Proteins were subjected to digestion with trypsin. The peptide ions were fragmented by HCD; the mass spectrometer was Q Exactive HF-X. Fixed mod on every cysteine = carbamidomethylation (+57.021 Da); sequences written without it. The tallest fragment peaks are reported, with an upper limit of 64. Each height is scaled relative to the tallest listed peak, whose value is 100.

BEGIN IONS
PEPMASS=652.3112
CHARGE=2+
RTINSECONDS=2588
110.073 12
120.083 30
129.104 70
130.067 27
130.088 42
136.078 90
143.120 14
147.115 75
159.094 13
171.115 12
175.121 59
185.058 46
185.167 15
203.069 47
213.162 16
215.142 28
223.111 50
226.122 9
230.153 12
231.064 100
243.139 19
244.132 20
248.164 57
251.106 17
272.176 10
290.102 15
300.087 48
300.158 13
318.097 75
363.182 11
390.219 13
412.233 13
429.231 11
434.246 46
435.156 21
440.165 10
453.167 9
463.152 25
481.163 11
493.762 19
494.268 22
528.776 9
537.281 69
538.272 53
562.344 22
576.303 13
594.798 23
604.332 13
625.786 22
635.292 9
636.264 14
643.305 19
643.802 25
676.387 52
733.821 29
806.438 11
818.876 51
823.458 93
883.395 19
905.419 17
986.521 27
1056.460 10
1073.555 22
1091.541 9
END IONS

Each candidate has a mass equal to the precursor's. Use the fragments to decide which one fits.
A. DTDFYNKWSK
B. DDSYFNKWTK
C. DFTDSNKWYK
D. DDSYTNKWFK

Candidate B.

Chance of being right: 0.99
Peak assignments: imm F 120.083, y_1-H2O 129.104, y_1-NH3 130.088, imm Y 136.078, y_1 147.115, imm W 159.094, a_2 203.069, int(SY-CO) 223.111, y_2-H2O 230.153, b_2 231.064, y_2 248.164, int(SY) 251.106, a_3 290.102, b_3-H2O 300.087, b_3 318.097, int(FNK) 390.219, y_6++ 412.233, int(NKW) 429.231, y_3 434.246, a_4 453.167, b_4-H2O 463.152, b_4 481.163, y_7++ 493.762, y_7++ iso1 494.268, y_8++ 537.281, y_4 562.344, int(FNKW) 576.303, y_9++ 594.798, p-H2O++ 643.305, p-NH3++ 643.802, y_5 676.387, y_6-NH3 806.438, y_6 823.458, y_7 986.521, b_8 1056.460, y_8 1073.555